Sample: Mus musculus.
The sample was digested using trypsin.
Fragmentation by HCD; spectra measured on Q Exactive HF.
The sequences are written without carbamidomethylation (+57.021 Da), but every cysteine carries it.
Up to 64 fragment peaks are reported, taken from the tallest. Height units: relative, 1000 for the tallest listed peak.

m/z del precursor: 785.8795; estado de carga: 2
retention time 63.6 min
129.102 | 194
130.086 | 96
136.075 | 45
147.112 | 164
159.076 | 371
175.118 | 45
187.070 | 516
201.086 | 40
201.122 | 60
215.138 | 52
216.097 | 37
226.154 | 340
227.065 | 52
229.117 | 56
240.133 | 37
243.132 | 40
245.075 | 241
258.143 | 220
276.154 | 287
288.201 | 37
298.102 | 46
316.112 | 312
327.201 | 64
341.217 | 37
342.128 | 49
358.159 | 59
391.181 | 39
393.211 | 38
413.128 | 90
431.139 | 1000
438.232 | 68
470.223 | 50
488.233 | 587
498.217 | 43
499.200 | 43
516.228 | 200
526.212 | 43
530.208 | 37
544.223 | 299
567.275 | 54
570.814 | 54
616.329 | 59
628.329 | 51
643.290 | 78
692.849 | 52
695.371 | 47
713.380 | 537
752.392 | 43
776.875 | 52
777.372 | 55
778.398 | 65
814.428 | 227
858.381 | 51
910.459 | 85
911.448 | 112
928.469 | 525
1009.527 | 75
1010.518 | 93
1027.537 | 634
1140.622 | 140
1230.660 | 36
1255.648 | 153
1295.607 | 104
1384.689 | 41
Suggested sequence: DAEDIVNTPKPDEK
P(correct): 0.99
PTMs: none; Calculated mass: 1569.7522 Da; Precursor mass error: -5.0 ppm; Explained intensity: 94%; Bond coverage: 12 of 13; Protein: Alpha-actinin-3 (Actn3, O88990); Residues: 236-249; Species: Mus musculus; Neutral mass: 1569.744 Da; Residues whose order the peaks leave open: D1-A2
Fragment ions: y1-H2O (129.10); y1-NH3 (130.09); y1 (147.11); a2 (159.08); b2 (187.07); int. AE (201.09); int. DI-CO (201.12); int. NT (216.10); int. PK (226.15); int. ED-H2O (227.07); int. DI (229.12); int. ED (245.08); y2-H2O (258.14); y2 (276.15); b3-H2O (298.10); b3 (316.11); int. IVN (327.20); int. PDE (342.13); int. EDI (358.16); y3 (391.18); b4-H2O (413.13); b4 (431.14); int. PKPD (438.23); y4-H2O (470.22); y4 (488.23); a5 (516.23); b5-H2O (526.21); b5 (544.22); int. PKPDE (567.28); y10++ (570.81); y5 (616.33); y11++ (628.33); b6 (643.29); y12++ (692.85); y6-H2O (695.37); y6 (713.38); precursor-H2O++ (776.88); precursor-NH3++ (777.37); y7 (814.43); b8 (858.38); y8-H2O (910.46); y8-NH3 (911.45); y8 (928.47); y9-H2O (1009.53); y9-NH3 (1010.52); y9 (1027.54); y10 (1140.62); y11 (1255.65); b12 (1295.61); y12 (1384.69)